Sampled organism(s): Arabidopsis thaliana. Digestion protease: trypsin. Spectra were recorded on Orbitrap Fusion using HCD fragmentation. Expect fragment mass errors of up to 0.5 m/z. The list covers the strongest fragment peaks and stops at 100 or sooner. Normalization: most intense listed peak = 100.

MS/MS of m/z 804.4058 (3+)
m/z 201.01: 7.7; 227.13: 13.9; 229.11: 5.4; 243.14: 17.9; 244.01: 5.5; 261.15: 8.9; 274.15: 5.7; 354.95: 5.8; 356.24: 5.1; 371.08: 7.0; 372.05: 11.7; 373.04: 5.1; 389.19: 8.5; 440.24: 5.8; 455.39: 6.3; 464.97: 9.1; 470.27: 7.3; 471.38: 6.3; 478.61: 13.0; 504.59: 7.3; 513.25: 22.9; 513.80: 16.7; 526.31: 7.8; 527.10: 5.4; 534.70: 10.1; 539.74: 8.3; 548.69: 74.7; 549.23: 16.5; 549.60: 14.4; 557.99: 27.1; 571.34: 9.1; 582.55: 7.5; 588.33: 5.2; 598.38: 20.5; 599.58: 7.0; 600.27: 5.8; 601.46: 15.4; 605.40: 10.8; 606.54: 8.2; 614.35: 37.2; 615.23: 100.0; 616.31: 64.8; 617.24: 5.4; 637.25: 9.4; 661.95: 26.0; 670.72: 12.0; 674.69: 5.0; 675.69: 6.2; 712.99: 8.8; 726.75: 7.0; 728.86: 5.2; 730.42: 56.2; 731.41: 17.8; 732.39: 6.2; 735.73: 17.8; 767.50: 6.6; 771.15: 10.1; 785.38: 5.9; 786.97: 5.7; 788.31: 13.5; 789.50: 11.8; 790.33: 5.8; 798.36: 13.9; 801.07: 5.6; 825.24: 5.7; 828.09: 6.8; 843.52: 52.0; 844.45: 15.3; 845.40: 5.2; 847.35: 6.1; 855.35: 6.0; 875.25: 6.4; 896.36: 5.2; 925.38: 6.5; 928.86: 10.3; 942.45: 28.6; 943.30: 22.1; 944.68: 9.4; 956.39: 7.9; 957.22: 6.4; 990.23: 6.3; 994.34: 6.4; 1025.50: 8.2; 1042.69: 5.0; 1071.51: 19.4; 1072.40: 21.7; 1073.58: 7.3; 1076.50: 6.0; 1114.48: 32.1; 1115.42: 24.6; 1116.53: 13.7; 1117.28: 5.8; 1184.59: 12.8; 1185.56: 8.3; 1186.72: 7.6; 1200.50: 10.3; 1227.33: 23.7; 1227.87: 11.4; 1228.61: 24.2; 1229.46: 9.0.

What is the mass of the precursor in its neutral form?
2410.196 Da, where the mass equals 3 times (m/z − 1.00728).

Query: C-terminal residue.
Lysine, written K.

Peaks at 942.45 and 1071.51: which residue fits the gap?
The two peaks differ by 129.06; this matches glutamate (E), residue mass 129.04.

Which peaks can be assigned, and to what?
261.15  y2
389.19  y3
615.23  y5
730.42  y6
843.52  y7
942.45  y8
1071.51  y9
1184.59  y10
788.31  b8
956.39  b10
478.61  b10^2+
1114.48  b12
557.99  b12^2+
614.35  b13^2+
670.72  b14^2+
243.14  y2-H2O
513.25  b11-H2O^2+
548.69  b12-H2O^2+
605.40  b13-H2O^2+
661.95  b14-H2O^2+
588.33  a6
798.36  p-H2O^3+
731.41  y6 isotope
844.45  y7 isotope
943.30  y8 isotope
1115.42  b12 isotope
1185.56  y10 isotope

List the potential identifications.
* TGSDVRGDPASALLEVLDPEQNK, probability 99%

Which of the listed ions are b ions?
b8, b10, b12, b13 and b14.

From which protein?
Lon protease homolog 2, peroxisomal (LON2, O64948), residues 480 to 502; it is shared, with other genes numbering 2.